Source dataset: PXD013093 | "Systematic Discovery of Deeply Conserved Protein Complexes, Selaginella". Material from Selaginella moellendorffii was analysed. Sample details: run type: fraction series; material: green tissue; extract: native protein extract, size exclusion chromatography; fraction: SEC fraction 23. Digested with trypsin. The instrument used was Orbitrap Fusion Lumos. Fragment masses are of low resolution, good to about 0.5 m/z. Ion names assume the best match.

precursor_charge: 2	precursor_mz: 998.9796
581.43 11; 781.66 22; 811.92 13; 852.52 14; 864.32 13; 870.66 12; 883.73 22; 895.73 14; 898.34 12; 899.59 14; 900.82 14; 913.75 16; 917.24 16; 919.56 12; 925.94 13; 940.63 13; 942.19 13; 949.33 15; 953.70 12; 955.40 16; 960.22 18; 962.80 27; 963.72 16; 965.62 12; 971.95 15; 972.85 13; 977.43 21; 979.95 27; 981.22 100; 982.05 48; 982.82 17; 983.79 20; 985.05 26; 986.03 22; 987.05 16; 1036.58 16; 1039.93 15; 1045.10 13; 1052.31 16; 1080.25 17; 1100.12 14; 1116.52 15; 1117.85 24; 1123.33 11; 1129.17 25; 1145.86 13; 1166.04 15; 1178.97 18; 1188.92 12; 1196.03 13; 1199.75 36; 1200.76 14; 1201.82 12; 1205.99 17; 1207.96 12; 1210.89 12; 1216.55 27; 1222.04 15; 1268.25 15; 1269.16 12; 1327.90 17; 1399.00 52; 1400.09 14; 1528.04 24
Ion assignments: y8 852.52, y10 1199.75, y11 1327.90, y12 1399.00, y13 1528.04, b10 1145.86, y5 or b6-H2O 581.43, y7 or b8-NH3 781.66, y10 iso1 1200.76, y12 iso1 1400.09
Interpretation: LGADLEAQW(+31.99)EASLAAYEK
Reliability: strong, 90%
Mods: dioxidation on W9
Precursor error: +1.0 ppm
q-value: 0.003
Observed mass: 1995.945 Da
Order not fixed by the main ion series: L1-L5, W9-E10, A11-K18